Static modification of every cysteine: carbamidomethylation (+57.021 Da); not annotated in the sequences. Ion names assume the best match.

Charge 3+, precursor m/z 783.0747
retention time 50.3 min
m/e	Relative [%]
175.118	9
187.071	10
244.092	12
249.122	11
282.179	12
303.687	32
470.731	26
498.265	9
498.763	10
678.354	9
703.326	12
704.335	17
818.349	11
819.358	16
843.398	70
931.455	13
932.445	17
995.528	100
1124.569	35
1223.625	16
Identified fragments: {"175.118": "y1", "187.071": "internal-GE", "282.179": "internal-APL", "470.731": "b9^2", "498.265": "y9^2", "498.763": "y9^2+i", "843.398": "b8", "995.528": "y9", "1124.569": "b11", "1223.625": "b12"}
Proposed sequence: SHDFLTAAPLAVEPSTGEVHLR
Reliability: strong
Molecular formula: C104H163N29O33; Theoretical neutral mass: 2346.1968 Da; Precursor mass error: +2.3 ppm; Bond coverage: 6 of 21; Neutral mass: 2346.202 Da

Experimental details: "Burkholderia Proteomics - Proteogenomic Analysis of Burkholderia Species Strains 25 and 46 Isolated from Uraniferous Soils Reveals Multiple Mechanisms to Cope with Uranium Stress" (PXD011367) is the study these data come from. The sample was taken from Burkholderia sp. H5.7(2011). Recorded for this sample: strain: SRS-46; genome: SAMN08567954; material: cells; treatment: untreated (no uranium); dose: 0 µM uranium; time: 1 day; medium: 4 M medium with 0.04% yeast extract. enzyme=trypsin. Data acquired on Q Exactive.